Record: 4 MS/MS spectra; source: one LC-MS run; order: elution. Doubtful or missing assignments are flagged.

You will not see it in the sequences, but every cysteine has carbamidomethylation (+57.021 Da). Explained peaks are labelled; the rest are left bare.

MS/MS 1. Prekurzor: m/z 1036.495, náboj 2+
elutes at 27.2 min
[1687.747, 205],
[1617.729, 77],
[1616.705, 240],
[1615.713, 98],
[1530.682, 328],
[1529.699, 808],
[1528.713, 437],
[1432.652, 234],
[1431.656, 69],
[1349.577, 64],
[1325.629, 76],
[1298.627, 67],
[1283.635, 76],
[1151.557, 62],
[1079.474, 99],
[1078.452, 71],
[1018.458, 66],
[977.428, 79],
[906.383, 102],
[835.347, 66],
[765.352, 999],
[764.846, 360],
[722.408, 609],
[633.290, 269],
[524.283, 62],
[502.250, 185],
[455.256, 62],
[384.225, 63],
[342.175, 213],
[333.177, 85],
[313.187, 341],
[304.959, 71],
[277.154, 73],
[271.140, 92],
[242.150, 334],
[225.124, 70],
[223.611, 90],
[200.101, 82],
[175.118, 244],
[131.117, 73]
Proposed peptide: no peptide assigned

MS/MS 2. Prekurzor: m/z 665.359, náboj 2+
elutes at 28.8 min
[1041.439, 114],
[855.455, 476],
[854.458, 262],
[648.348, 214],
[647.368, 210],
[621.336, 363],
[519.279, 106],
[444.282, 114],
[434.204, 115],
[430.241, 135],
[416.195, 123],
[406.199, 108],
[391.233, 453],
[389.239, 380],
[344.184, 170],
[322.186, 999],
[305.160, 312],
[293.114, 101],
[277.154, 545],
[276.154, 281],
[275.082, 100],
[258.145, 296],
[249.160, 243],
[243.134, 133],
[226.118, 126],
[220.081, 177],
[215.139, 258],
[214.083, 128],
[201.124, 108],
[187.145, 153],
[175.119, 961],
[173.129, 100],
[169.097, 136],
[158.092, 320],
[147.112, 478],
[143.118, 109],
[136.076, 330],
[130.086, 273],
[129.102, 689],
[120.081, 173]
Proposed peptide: no peptide assigned

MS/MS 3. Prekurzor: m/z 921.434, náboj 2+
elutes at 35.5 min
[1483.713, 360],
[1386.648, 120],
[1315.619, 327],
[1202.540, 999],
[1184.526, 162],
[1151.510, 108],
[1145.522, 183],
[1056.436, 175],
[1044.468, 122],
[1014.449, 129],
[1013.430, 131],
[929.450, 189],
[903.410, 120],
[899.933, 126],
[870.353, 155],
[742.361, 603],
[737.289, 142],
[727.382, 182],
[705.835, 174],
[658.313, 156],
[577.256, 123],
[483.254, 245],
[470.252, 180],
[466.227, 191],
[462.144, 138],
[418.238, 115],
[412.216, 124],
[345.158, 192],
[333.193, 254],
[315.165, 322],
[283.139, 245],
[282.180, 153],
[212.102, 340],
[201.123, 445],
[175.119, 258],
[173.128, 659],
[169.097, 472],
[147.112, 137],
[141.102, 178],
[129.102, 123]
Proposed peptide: unknown

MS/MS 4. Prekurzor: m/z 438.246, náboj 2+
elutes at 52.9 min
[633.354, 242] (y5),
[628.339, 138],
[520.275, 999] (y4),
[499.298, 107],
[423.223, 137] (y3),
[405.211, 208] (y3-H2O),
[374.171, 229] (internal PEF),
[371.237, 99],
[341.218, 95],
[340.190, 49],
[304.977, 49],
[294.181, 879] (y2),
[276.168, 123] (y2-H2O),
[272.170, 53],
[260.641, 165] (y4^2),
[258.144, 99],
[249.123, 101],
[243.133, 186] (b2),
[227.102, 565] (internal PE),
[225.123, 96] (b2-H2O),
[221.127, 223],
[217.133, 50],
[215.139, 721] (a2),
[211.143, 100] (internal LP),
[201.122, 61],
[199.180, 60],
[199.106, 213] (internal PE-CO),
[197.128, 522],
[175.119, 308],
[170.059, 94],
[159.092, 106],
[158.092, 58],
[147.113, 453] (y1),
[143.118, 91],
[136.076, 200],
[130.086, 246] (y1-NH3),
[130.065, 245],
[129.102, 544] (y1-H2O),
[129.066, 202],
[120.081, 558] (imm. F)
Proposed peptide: EILPEFK
How sure: fairly high, 85%
Lower-ranked matches: EILPFEK (very low, 5%)
The evidence is split between these peptides.

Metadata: This sample is of Mus musculus origin. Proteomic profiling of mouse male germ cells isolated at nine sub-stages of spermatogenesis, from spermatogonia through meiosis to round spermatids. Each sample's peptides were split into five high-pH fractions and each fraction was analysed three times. Proteins were proteolysed with trypsin. Spectra were acquired by HCD fragmentation; the instrument was Q Exactive HF.